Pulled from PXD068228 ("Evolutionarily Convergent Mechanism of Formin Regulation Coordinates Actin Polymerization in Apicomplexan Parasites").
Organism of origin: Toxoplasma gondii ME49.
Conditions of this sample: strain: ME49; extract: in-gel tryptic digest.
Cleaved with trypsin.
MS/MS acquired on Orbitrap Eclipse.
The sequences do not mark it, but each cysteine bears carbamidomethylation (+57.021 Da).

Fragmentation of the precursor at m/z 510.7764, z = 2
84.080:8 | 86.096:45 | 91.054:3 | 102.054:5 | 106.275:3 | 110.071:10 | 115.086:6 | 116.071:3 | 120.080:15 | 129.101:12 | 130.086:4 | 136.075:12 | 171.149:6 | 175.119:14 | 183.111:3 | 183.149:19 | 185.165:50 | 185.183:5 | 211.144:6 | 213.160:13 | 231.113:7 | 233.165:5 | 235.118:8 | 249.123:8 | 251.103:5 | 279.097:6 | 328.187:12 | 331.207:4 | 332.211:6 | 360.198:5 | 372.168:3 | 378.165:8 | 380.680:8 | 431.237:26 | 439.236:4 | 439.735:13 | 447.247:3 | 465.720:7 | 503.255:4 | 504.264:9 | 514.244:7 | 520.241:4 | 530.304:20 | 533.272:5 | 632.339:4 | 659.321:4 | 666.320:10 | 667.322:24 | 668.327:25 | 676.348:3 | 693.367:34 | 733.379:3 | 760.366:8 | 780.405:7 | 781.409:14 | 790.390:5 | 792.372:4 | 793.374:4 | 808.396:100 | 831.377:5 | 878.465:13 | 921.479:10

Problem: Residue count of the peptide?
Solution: Length: 9 residues.

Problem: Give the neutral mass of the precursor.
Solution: The calculation (m/z − 1.00728) × 2 returns 1019.538 Da.

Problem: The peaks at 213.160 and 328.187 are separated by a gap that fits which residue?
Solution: It works out to 115.027, which fits aspartate (D) (residue mass 115.027).

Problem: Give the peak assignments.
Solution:
808.396,y7
185.165,a2
86.096,imm L/I
693.367,y6
431.237,y4
530.304,y5
175.119,y1
213.160,b2
328.187,b3
136.075,imm Y
921.479,y8
378.165,int(DYV)
279.097,int(DY)
360.198,y3
251.103,int(DY-CO)
790.390,y7-H2O
676.348,y6-NH3

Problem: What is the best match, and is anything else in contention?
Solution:
- VIDYVAANR [99%]

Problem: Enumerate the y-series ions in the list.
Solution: y1, y3, y4, y5, y6, y7 and y8.

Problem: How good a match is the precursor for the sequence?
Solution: Theoretical m/z = 510.7773, thus error = -1.7 ppm.

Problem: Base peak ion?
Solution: What appears at m/z 808.396 is y7, namely the last 7 residues (DYVAANR), charge 1+.